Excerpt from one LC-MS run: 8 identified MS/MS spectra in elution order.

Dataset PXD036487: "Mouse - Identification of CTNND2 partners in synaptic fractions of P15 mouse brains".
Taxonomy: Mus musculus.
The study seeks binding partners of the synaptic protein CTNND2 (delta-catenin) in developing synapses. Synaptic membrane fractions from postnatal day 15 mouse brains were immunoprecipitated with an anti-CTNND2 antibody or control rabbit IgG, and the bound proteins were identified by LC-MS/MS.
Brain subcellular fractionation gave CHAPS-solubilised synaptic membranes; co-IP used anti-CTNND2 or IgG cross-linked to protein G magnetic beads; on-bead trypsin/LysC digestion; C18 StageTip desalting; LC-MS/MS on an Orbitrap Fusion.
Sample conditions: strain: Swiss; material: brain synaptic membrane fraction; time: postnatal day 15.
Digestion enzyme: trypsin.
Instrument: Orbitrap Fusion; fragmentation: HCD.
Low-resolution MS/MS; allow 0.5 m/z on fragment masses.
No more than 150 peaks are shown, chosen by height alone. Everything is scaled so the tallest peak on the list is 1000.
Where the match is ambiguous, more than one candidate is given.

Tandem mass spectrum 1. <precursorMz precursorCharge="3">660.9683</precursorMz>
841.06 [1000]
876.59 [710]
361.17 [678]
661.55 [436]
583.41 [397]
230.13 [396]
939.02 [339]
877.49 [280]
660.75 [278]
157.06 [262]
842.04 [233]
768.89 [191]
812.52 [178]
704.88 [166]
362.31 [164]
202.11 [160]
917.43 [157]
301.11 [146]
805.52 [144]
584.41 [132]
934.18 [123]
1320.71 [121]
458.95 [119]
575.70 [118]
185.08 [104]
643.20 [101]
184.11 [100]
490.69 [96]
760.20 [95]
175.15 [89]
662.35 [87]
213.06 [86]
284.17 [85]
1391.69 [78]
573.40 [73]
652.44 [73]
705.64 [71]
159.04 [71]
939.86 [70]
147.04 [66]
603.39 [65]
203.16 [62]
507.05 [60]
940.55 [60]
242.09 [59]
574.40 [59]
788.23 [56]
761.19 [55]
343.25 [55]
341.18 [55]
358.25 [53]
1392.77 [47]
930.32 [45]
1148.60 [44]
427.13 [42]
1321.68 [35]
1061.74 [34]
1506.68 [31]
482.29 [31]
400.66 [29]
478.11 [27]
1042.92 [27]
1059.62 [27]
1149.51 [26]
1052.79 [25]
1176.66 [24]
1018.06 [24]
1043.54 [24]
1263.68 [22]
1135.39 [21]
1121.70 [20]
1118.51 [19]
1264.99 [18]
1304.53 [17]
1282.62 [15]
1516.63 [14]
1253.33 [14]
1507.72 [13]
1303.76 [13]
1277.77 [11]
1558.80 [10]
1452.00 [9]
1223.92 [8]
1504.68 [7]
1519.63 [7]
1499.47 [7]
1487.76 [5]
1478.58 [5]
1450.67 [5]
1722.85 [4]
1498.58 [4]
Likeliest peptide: NDAGSQNEPRQPNPDWR, 0.99
Peak assignments: y1-H2O 157.06; imm W 159.04; y1 175.15; a2 202.11; b2-NH3 213.06; b2 230.13; b3-NH3 284.17; b3 301.11; b4-NH3 341.18; y2-H2O 343.25; b4 358.25; y2 361.17; y2 13C 362.31; b5-H2O 427.13; y9 2+ 583.41; y11 2+ or b13 2+ 704.88; y12-H2O 2+ or y12-NH3 2+ 760.20; y12 2+ 768.89; y13 2+ 812.52; y14 2+ 841.06; y15 2+ 876.59; y16 2+ 934.18; y9-NH3 1148.60; y9-NH3 13C 1149.51

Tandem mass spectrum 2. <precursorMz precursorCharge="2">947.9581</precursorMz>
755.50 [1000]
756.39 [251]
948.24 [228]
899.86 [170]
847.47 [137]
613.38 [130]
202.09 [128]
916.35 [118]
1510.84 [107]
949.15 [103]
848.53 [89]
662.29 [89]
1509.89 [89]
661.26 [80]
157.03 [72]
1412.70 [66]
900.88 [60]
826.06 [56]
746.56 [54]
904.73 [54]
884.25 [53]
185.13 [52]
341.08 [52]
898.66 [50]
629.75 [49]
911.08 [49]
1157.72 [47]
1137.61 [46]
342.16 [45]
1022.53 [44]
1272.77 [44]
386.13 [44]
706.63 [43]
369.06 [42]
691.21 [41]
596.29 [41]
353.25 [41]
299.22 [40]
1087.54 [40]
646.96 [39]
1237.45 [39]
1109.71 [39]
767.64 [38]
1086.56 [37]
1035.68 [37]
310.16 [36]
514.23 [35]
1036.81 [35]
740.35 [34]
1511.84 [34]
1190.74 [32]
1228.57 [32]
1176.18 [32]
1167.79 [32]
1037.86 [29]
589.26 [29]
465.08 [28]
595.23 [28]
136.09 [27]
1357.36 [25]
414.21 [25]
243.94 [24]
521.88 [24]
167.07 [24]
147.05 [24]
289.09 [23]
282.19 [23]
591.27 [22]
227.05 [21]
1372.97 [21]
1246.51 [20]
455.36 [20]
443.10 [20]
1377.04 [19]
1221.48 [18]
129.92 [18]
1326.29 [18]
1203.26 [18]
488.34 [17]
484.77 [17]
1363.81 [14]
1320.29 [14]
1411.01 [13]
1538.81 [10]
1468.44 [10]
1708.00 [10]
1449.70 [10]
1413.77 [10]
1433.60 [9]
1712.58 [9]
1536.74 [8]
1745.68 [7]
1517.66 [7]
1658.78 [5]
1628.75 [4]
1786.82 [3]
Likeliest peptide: SNPSPPSAAMGSAVQHSAAK, 0.99
Peak assignments: y1 147.05; b2-NH3 185.13; b2 202.09; b3-NH3 282.19; y3 289.09; b3 299.22; b4-NH3 369.06; b4 386.13; a5 455.36; y7 740.35; y16 2+ 755.50; y18 2+ 847.47; y9 898.66; y19 2+ 904.73; y11 1086.56; b13-H2O 1137.61; y12 1157.72; y13 1228.57; y15 1412.70; y15 13C 1413.77; y16 1509.89

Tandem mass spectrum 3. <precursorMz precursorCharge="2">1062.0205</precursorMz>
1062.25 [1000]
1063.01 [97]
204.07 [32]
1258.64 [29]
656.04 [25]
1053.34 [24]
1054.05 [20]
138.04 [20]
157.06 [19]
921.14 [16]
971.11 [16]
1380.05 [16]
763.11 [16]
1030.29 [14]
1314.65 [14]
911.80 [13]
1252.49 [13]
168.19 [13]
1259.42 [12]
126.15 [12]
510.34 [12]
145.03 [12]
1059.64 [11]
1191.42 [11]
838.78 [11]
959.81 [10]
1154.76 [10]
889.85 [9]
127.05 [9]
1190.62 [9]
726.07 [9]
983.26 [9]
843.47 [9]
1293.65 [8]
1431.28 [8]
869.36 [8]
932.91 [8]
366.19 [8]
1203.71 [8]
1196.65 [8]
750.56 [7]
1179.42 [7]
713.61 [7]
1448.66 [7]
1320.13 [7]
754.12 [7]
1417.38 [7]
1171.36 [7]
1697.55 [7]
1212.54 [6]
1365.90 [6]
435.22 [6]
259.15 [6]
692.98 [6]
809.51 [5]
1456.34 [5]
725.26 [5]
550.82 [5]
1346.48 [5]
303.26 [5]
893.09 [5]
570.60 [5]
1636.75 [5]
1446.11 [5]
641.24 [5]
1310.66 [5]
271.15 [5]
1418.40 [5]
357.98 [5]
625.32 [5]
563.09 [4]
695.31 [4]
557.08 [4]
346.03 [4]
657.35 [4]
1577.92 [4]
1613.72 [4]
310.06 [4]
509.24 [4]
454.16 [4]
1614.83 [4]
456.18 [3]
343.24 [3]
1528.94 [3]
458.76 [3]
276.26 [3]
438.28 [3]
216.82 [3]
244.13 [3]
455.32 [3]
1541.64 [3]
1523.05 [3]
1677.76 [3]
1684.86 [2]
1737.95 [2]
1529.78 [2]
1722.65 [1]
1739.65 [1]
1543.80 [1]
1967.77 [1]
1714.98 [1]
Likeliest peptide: LGATLANGDRSEEAVEAYTR, 0.99
Peak assignments: y1-H2O 157.06; y2-NH3 259.15; y2 276.26; b4 343.24; b5-H2O 438.28; b5 456.18; b6-H2O 509.24; y4 510.34; b7 641.24; y11 2+ 656.04; y12 2+ 713.61; y7 809.51; parent-H2O 2+ 1053.34; y10 1154.76; y11-NH3 1293.65; y11 1310.66; b13 1314.65; b16 1613.72; b16 13C 1614.83; b17 1684.86

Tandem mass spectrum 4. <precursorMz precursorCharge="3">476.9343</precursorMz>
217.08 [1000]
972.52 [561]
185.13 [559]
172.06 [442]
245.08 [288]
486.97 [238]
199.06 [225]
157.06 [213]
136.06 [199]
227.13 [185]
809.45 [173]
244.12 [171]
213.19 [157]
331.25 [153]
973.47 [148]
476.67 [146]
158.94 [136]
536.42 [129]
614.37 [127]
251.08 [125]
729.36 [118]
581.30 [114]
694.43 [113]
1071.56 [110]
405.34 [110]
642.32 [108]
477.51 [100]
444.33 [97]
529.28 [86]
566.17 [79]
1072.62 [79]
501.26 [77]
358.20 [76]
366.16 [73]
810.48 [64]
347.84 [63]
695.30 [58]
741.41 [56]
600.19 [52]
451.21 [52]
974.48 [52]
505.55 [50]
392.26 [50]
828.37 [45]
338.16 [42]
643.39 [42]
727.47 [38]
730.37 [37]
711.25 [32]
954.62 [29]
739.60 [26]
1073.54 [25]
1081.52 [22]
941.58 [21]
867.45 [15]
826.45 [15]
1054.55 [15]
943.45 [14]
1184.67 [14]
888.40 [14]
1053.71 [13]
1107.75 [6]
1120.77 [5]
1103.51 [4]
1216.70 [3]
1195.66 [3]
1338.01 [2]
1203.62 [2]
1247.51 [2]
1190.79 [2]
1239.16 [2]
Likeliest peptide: MLLVYDLHLSPK, 0.99
Peak assignments: imm Y 136.06; a2 217.08; b2-H2O or y2-NH3 227.13; y2 244.12; b2 245.08; y3 331.25; y6 2+ 347.84; b3 358.20; y7 2+ 405.34; y4 444.33; y8 2+ 486.97; y9 2+ 536.42; y5 581.30; b11 2+ 642.32; y6 694.43; y6 13C 695.30; y7 809.45; y7 13C 810.48; y8 972.52; y8 13C 973.47; y9 1071.56; y9 13C 1072.62; y10 1184.67

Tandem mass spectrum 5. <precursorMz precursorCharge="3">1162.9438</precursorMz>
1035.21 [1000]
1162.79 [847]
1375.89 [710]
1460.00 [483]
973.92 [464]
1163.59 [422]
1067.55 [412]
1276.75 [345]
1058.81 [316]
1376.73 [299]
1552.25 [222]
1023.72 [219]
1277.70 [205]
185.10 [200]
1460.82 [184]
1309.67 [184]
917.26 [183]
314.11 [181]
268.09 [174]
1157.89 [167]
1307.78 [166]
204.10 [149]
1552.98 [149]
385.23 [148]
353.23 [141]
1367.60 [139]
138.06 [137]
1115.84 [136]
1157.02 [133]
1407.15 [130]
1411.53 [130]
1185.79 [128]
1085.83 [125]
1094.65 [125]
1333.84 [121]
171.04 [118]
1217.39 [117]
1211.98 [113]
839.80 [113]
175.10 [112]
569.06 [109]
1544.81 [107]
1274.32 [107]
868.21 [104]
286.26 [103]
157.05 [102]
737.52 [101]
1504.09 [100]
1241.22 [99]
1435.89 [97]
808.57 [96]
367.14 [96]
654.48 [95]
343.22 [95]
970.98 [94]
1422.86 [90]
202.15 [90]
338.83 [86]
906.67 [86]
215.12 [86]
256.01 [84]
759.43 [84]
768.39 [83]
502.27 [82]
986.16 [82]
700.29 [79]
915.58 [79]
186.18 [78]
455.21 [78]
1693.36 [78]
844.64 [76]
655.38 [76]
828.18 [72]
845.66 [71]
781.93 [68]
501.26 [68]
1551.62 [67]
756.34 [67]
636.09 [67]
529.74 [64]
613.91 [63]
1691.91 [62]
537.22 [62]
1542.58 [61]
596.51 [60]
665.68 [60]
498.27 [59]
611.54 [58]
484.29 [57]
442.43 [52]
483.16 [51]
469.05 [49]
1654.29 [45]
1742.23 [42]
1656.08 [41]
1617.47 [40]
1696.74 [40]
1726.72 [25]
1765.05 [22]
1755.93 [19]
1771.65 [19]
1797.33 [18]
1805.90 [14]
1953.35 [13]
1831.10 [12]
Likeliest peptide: LAEAPSPAPTPSPTPLEDFGLQTSASPGRLPLSGK, 0.99
Peak assignments: a2 157.05; b2 185.10; y2 204.10; a3 286.26; b3 314.11; b4-H2O 367.14; b4 385.23; y5-H2O 483.16; y5-NH3 484.29; y5 501.26; y13 2+ 636.09; b8 737.52; y15 2+ 756.34; y29 3+ 973.92; y31 3+ 1035.21; y32 3+ 1058.81; y21 2+ 1085.83; parent-H2O 3+ 1157.02; y25 2+ 1276.75; y27 2+ 1375.89; y28 2+ 1411.53; y29 2+ 1460.00; y31 2+ 1552.25; y18 1831.10

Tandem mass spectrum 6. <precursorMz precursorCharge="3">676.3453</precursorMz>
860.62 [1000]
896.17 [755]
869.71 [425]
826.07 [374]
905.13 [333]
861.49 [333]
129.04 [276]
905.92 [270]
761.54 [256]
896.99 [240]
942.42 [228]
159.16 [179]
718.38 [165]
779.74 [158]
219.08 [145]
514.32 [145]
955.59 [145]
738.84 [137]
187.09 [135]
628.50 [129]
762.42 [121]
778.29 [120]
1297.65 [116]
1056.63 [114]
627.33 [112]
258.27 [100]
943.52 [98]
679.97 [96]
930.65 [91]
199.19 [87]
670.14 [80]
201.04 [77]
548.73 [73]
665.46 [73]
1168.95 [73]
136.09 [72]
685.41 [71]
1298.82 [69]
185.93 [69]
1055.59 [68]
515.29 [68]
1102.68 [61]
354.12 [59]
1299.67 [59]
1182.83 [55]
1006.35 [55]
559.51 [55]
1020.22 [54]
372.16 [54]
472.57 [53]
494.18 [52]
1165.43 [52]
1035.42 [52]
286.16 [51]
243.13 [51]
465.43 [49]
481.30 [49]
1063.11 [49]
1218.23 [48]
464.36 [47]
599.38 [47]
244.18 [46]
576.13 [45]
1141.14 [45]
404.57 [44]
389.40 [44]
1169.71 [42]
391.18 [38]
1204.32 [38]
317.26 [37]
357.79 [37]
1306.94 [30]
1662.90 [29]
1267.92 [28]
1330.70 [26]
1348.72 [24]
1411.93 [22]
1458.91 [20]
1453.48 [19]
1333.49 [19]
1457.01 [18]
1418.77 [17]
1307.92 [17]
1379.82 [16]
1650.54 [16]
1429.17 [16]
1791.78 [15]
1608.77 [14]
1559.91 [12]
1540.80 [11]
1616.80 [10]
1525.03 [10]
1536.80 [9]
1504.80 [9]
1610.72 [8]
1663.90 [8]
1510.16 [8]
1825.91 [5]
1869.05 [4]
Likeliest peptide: KGWAAIEWIIEHSESAIS, 0.99
Peak assignments: imm W 159.16; b3 2+ 187.09; y2-H2O 201.04; y2 219.08; b3-H2O 354.12; b3 372.16; b5 514.32; b5 13C 515.29; a6 599.38; b6 627.33; b13 2+ 761.54; b14 2+ 826.07; b15-H2O 2+ 860.62; b15 2+ 869.71; b16-H2O 2+ 896.17; b16 2+ 905.13; b8 942.42; b8 13C 943.52; b9 1055.59; b11 1297.65; b11 13C 1298.82

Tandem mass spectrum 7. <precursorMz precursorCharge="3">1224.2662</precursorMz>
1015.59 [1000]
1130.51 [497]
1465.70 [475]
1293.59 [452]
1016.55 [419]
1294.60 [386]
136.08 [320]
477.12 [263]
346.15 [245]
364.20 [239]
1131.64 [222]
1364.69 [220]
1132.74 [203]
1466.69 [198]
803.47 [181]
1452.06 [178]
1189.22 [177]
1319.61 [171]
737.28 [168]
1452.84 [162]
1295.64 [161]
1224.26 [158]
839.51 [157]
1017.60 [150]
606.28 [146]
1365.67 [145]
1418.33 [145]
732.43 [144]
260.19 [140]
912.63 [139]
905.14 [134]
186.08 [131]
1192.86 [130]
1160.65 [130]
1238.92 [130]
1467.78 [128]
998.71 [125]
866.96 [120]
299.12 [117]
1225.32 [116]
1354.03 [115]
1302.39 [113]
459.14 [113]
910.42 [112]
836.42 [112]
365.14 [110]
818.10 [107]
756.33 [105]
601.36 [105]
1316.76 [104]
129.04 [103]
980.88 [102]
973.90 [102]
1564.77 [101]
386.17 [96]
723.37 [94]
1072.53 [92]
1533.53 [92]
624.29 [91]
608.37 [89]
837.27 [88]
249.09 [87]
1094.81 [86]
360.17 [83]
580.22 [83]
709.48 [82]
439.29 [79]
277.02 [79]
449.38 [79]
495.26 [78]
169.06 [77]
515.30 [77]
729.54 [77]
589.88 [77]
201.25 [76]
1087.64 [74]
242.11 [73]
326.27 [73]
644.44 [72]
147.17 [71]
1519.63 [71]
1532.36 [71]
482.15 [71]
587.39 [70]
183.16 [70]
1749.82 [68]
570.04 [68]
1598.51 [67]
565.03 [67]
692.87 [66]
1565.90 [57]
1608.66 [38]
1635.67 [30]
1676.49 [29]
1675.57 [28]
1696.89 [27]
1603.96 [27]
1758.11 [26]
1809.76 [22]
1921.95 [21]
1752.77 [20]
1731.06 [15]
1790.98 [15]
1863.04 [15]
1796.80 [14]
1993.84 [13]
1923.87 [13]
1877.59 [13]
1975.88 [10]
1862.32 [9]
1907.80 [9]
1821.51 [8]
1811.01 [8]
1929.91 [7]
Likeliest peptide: LSYLMEVDEDVKEGSIIGQVTAYDPDAMNNIIK, 0.99
Peak assignments: y1-H2O 129.04; imm Y 136.08; y1 147.17; b2-H2O 183.16; b2 201.25; y2-H2O 242.11; y2 260.19; b3-H2O 346.15; b3 364.20; a4 449.38; y5 601.36; b5 608.37; y6 732.43; b6 737.28; y7 803.47; b7 836.42; b16 2+ 905.14; y9 1015.59; y9 13C 1016.55; y10 1130.51; y10 13C 1131.64; y22 2+ 1189.22; y23 2+ 1238.92; y11 1293.59; b24-H2O 2+ 1319.61; y12 1364.69; y12 13C 1365.67; y26 2+ 1418.33; y13 1465.70; y13 13C 1466.69; y28 2+ 1532.36; y14 1564.77; y14 13C 1565.90; b14 1608.66; y16 1749.82; y17 1863.04; b17 1921.95

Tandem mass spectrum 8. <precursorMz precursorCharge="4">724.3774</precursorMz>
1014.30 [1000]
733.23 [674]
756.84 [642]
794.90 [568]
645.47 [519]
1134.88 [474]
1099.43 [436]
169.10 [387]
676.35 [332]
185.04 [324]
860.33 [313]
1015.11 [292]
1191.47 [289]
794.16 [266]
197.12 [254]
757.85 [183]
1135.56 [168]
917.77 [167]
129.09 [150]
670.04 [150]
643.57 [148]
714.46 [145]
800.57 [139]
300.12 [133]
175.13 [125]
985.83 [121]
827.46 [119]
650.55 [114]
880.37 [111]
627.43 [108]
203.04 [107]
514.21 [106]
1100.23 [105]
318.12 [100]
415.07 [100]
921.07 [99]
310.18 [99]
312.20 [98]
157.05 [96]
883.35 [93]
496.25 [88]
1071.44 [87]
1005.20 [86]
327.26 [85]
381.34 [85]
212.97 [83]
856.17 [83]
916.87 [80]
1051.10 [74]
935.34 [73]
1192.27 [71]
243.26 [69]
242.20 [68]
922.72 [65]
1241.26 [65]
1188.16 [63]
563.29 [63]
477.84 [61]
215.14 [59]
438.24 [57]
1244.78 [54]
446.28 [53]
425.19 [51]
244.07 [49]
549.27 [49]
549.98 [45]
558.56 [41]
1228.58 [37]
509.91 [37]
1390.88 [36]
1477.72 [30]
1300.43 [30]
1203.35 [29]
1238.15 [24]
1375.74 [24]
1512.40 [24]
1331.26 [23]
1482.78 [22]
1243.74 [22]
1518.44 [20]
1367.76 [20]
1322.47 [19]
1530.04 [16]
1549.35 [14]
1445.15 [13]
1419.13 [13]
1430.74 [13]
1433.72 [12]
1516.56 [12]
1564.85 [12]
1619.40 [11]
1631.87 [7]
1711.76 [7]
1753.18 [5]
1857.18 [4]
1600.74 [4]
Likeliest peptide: DSDPVLAGIGEEIAHFQKELEELKAR, 0.99
Peak assignments: y1-H2O 157.05; y1 175.13; b2-H2O 185.04; b2 203.04; b3-H2O 300.12; b3 318.12; b4 415.07; b5-H2O 496.25; b5 514.21; y9 2+ 558.56; b6 627.43; y17 3+ 676.35; y18 3+ 714.46; y19 3+ 733.23; y20 3+ 756.84; y21 3+ 794.90; y22 3+ 827.46; y15 2+ 921.07; y16 2+ 985.83; y17-H2O 2+ 1005.20; y17 2+ 1014.30; y19 2+ 1099.43; y20 2+ 1134.88; y21 2+ 1191.47; y10 1243.74; b14 1367.76; y11 1390.88